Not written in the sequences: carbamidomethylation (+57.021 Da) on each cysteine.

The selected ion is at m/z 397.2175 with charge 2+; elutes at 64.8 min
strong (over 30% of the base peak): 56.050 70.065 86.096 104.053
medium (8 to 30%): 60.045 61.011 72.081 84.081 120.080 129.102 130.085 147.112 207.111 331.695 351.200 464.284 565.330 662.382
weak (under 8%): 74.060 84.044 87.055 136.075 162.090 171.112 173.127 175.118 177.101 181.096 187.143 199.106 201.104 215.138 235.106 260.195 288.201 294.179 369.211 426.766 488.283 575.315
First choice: MPTIGFK - firm, 98%
Modifications: none | Theoretical neutral mass: 792.4204 Da | Error: +0.1 ppm | Intensity explained: 77% | Bonds covered: 6 of 6 | Protein match: AHNAK nucleoprotein (AHNAK, A0A671VWS5) | Location: 987-993 | Species: Sparus aurata
Explained peaks: imm. P at 70.07, imm. T at 74.06, imm. K-NH3 at 84.08, imm. L/I at 86.10, imm. M at 104.05, imm. F at 120.08, y1-H2O at 129.10, y1-NH3 at 130.09, y1 at 147.11, internal IG at 171.11, internal PT-H2O at 181.10, internal TI-CO at 187.14, internal PT at 199.11, a2 at 201.10, internal TI at 215.14, y2 at 294.18, y6²⁺ at 331.70, y3 at 351.20, internal PTIG at 369.21, y4 at 464.28, y5 at 565.33, y6 at 662.38

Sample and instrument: Species sampled: Sparus aurata. The sample was digested using trypsin. Instrument used: Q Exactive.